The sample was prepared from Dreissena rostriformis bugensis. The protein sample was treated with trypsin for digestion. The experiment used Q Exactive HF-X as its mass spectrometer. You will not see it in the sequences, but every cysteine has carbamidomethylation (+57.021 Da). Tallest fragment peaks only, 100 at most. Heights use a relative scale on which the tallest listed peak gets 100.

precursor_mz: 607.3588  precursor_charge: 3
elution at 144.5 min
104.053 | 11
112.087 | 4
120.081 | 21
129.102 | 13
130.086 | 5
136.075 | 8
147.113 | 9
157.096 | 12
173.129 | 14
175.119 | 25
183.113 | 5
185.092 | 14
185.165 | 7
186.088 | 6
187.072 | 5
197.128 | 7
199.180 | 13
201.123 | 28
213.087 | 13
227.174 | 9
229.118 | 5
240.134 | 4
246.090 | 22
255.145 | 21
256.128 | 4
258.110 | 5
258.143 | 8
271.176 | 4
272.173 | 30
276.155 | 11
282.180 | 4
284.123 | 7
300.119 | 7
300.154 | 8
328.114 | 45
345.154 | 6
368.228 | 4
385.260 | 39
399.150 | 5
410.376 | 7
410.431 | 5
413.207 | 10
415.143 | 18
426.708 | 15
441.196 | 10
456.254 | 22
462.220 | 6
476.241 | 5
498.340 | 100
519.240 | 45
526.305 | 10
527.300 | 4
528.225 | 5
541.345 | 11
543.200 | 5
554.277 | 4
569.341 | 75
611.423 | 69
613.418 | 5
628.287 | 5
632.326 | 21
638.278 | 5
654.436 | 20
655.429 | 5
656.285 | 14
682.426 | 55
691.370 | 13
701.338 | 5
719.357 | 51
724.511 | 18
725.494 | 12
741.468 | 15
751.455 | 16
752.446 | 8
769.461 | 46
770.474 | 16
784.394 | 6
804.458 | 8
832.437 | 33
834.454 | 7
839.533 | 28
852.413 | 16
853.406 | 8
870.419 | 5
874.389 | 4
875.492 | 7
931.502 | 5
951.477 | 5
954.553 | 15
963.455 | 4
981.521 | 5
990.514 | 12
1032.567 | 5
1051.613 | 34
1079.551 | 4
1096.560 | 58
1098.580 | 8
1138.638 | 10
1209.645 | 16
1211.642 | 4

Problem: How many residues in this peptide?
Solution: It has 16 residues.

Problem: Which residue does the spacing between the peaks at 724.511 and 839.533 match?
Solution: Measured gap 115.022 versus residue mass 115.027: a match to aspartate (D).

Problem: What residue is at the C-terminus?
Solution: Residue: arginine (R).

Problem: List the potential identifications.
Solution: {"RLDALISPDDLLILPR": "99%"}

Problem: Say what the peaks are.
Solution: 112.087 (Imm-R-NH3), 157.096 (internal SP-CO), 173.129 (internal IS-CO), 175.119 (y(1)+), 183.113 (internal IS-H2O), 185.092 (internal SP), 187.072 (internal DA), 199.180 (internal LI-CO), 201.123 (internal IS), 213.087 (internal PD), 227.174 (internal LI), 229.118 (internal LD), 255.145 (y(2)-NH3+), 272.173 (y(2)+), 300.119 (internal SPD), 300.154 (internal LDA), 328.114 (internal PDD), 368.228 (y(3)-NH3+), 385.260 (y(3)+), 415.143 (internal SPDD), 441.196 (internal PDDL), 456.254 (b(4)+), 498.340 (y(4)+), 526.305 (y(9)++), 541.345 (a(5)+), 554.277 (internal PDDLL), 569.341 (b(5)+), 611.423 (y(5)+), 682.426 (b(6)+), 724.511 (y(6)+), 751.455 (b(7)-H2O+), 769.461 (b(7)+), 839.533 (y(7)+), 954.553 (y(8)+), 981.521 (b(9)+), 1051.613 (y(9)+), 1079.551 (b(10)-NH3+), 1096.560 (b(10)+), 1138.638 (y(10)+), 1209.645 (b(11)+)